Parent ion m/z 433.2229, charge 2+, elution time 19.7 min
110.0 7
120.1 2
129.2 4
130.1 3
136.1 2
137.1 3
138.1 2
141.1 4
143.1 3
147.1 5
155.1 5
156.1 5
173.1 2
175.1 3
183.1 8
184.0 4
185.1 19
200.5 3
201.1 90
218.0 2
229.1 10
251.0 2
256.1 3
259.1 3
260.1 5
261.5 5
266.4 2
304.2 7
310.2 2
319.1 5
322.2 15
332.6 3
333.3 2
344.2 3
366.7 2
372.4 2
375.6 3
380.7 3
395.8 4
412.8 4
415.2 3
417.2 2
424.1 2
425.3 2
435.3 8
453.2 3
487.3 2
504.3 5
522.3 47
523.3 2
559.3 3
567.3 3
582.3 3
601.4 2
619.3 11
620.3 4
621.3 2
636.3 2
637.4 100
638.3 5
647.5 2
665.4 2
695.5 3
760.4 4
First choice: DLDSLHR[+10.0083] - very strong
Modifications: a heavy SILAC label on R7
Calculated monoisotopic mass: 864.4329 Da
Precursor error: -1.9 ppm
Cleavages seen: 5 of 6
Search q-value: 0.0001
Organism: Homo sapiens
Annotation:
110.0 7 imm H
120.1 2 ?
129.2 4 ?
130.1 3 ?
136.1 2 ?
137.1 3 ?
138.1 2 ?
141.1 4 ?
143.1 3 ?
147.1 5 ?
155.1 5 ?
156.1 5 ?
173.1 2 ?
175.1 3 ?
183.1 8 ?
184.0 4 ?
185.1 19 y1+
200.5 3 ?
201.1 90 a2+
218.0 2 ?
229.1 10 b2+
251.0 2 ?
256.1 3 ?
259.1 3 ?
260.1 5 ?
261.5 5 ?
266.4 2 ?
304.2 7 y2-H2O+
310.2 2 ?
319.1 5 ?
322.2 15 y2+
332.6 3 ?
333.3 2 ?
344.2 3 b3+
366.7 2 ?
372.4 2 ?
375.6 3 ?
380.7 3 ?
395.8 4 ?
412.8 4 ?
415.2 3 ?
417.2 2 ?
424.1 2 ?
425.3 2 ?
435.3 8 y3+
453.2 3 ?
487.3 2 ?
504.3 5 y4-H2O+
522.3 47 y4+
523.3 2 y4+ M+1
559.3 3 ?
567.3 3 ?
582.3 3 ?
601.4 2 ?
619.3 11 y5-H2O+
620.3 4 ?
621.3 2 ?
636.3 2 ?
637.4 100 y5+
638.3 5 y5+ M+1
647.5 2 ?
665.4 2 ?
695.5 3 ?
760.4 4 ?

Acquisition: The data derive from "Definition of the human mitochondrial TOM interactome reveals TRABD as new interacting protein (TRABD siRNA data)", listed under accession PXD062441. Sample from Homo sapiens. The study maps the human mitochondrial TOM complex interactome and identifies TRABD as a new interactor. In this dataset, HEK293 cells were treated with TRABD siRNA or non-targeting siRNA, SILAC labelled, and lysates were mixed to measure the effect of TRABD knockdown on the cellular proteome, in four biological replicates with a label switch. Recorded for this sample: strain: HEK293 Flp-In T-REx; material: whole cell lysate; medium: SILAC DMEM high glucose with 10% dialyzed FBS; time: 72 h after siRNA transfection; silac mix: TRABD siRNA versus non-targeting siRNA. The proteins underwent trypsin digestion. Acquisition: HCD on Orbitrap Ascend. Expect fragment mass errors of up to 0.5 m/z.